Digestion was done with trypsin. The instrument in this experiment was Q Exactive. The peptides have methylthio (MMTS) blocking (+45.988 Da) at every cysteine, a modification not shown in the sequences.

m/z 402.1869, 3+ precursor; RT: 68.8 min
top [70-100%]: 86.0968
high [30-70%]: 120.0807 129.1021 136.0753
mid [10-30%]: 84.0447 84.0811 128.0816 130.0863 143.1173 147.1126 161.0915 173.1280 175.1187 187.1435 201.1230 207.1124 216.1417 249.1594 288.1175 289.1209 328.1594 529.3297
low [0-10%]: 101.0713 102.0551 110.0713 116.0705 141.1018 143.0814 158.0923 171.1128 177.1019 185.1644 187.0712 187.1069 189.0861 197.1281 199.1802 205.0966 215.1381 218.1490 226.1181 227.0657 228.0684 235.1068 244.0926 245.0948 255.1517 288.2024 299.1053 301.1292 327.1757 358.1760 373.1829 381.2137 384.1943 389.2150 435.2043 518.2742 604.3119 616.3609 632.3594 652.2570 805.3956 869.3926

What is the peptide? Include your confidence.
TSFGFM[Oxidation]HYAK 0.99

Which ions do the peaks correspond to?
immonium F (120.08), immonium Y (136.08), y1-H2O (129.10), immonium K-NH3 (84.08), y2-NH3 (201.12), y1 (147.11), a2 (161.09), y1-NH3 (130.09), immonium H (110.07), y7-CH4SO (805.40), b2 (189.09), y4 (518.27), y7 (869.39), y2 (218.15), y7(2+) (435.20), y3 (381.21)

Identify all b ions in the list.
b2.

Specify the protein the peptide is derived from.
Sphingolipid C4-hydroxylase SUR2 (SUR2, P38992), residues 21 to 30.